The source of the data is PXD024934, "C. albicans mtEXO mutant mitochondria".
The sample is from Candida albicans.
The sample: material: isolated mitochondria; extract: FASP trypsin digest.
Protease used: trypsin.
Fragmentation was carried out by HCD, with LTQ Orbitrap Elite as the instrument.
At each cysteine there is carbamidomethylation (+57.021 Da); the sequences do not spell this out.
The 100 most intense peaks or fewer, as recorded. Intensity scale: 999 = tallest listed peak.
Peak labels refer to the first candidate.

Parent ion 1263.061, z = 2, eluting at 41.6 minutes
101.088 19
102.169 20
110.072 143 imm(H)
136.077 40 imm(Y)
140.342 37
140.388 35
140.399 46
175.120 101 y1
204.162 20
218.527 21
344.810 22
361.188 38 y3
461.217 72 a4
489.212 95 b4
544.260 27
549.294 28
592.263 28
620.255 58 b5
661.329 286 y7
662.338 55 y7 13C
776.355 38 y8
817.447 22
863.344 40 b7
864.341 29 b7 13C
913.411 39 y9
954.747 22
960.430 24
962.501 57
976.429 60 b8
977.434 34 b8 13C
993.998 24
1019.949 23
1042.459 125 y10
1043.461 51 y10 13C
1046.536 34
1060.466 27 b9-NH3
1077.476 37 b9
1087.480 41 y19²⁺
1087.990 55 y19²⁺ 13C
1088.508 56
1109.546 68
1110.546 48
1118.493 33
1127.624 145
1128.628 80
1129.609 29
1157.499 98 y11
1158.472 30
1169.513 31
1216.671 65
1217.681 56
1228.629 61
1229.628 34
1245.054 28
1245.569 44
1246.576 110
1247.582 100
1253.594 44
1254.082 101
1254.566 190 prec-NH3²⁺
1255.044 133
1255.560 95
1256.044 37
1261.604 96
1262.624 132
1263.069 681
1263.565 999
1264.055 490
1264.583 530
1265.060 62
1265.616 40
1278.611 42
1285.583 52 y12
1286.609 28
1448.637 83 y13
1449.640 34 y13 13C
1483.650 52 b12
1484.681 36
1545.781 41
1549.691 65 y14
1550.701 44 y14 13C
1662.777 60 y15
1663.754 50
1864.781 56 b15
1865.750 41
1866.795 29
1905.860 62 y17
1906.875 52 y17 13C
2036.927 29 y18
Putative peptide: STYHMNELTYKDEHDGTAAGER
Estimated probability: 0.99
Could also be: -
Modifications: none
Theoretical neutral mass: 2524.0925 Da
Matched intensity: 31%
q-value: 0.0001
Organism: Candida albicans